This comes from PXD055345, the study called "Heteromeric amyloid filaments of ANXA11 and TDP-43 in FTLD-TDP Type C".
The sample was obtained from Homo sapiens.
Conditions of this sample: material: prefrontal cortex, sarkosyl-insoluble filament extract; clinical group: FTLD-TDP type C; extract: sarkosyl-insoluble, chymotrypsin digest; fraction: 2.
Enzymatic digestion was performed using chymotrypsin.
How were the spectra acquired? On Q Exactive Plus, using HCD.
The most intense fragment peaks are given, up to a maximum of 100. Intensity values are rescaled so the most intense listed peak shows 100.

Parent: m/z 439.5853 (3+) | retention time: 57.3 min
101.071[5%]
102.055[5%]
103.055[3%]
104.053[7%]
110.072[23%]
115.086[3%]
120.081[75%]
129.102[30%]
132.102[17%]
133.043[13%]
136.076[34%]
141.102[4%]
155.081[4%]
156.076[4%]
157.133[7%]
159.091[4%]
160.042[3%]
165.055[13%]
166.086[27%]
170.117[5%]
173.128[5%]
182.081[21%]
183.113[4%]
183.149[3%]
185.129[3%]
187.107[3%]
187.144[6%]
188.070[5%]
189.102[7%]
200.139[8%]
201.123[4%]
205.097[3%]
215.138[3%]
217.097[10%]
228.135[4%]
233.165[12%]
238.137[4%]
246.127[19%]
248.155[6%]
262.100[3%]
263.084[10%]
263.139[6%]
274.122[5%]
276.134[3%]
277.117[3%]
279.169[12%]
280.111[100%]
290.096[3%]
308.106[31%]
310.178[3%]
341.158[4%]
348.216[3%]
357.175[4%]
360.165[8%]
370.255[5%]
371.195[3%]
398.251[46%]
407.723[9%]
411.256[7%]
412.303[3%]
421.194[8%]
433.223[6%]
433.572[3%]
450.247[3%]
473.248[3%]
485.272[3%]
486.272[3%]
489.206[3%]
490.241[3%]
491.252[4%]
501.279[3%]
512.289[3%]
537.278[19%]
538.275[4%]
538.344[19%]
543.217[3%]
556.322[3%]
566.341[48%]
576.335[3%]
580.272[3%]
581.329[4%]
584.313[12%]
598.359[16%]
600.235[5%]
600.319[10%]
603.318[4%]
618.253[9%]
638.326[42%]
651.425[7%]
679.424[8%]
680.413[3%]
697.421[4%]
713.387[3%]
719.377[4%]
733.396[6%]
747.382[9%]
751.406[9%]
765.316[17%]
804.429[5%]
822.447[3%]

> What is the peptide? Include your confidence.
RLGAPALTSRQF
Match confidence: 99%

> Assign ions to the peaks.
m/z 120.081: F immonium
m/z 566.341: b6
m/z 398.251: b4
m/z 638.326: y5
m/z 166.086: y1
m/z 538.344: a6
m/z 537.278: y4
m/z 751.406: y6
m/z 679.424: b7
m/z 433.223: y3-NH3
m/z 248.155: b5 2+
m/z 733.396: y6-H2O
m/z 370.255: a4
m/z 804.429: y7-H2O
m/z 101.071: Q immonium
m/z 450.247: y3
m/z 822.447: y7
m/z 277.117: y2-NH3
m/z 576.335: b11 2+
m/z 473.248: internal TSRQ
m/z 276.134: y2-H2O

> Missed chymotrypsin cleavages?
Yes, 2; the enzyme did not cut after L2 and L7.

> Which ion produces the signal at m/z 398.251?
m/z 398.251 represents b4, namely the first 4 residues (RLGA), charge 1+.